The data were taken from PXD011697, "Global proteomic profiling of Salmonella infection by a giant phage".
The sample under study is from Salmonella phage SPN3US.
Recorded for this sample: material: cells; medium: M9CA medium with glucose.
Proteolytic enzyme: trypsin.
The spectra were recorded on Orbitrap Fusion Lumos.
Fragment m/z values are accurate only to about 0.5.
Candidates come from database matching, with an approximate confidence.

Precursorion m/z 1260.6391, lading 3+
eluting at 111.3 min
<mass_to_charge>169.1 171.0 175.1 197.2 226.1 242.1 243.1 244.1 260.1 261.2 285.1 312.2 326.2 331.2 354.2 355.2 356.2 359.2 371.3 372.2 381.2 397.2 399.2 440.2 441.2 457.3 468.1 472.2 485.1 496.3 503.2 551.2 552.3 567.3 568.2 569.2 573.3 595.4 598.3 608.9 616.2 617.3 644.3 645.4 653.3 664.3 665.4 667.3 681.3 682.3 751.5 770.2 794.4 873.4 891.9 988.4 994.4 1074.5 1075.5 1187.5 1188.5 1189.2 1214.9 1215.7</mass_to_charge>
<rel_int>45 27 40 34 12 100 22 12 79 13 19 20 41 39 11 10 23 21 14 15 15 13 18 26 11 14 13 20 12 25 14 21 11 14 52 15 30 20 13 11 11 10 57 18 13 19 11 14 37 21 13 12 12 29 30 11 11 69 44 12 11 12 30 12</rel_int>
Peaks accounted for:
171.0	b2-H2O
175.1	y1
242.1	b3-H2O
260.1	b3
359.2	b4
573.3	y5
644.3	y6
645.4	y6 13C
1074.5	y10
1075.5	y10 13C
1187.5	y11
1188.5	y11 13C
1214.9	y22^2
Proposed sequence: TSAVPVENQIIEAPAMVFESQHDVLPAFDAGLLDR
Est. probability: 0.90
Mods: none | Elemental formula: C168H263N43O54S | Backbone bonds with an ion: 8 of 34 | Neutral mass: 3778.895 Da | Residues whose order the peaks leave open: T1-A3, P5-A13, P14-V24, P26-D29, G31-D34